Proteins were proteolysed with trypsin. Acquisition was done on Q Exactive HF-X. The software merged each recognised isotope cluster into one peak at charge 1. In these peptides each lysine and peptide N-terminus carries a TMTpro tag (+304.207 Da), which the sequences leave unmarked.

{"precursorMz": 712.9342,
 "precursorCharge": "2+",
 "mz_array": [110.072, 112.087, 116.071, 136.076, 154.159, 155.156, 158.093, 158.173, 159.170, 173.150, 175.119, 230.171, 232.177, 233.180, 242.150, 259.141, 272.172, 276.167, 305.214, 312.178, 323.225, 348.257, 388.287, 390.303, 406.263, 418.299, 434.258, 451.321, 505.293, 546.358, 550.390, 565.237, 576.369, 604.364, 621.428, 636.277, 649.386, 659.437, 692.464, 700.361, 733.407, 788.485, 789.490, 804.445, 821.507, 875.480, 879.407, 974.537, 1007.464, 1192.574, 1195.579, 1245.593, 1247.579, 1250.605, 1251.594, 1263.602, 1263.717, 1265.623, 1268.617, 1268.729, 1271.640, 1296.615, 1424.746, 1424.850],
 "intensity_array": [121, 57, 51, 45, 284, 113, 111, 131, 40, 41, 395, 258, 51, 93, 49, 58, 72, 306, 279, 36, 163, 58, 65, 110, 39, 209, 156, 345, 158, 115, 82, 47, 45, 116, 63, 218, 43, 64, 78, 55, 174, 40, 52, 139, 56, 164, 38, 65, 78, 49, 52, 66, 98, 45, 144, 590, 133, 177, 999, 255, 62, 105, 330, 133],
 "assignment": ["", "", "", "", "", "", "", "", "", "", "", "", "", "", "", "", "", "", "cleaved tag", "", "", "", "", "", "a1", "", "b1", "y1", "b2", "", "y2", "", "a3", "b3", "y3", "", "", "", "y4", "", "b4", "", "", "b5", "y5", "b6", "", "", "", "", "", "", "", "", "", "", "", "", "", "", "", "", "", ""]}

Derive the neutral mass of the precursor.
1423.854 Da, where the mass equals 2 times (m/z − 1.00728).

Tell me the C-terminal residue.
K, lysine.

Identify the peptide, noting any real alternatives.
EAVEAAVK (99%)

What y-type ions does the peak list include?
y1, y2, y3, y4 and y5.

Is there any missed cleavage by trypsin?
None present.

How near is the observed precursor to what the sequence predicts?
Compared with the calculated m/z (712.9339), the error amounts to +0.5 ppm.

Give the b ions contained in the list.
b1, b2, b3, b4, b5 and b6.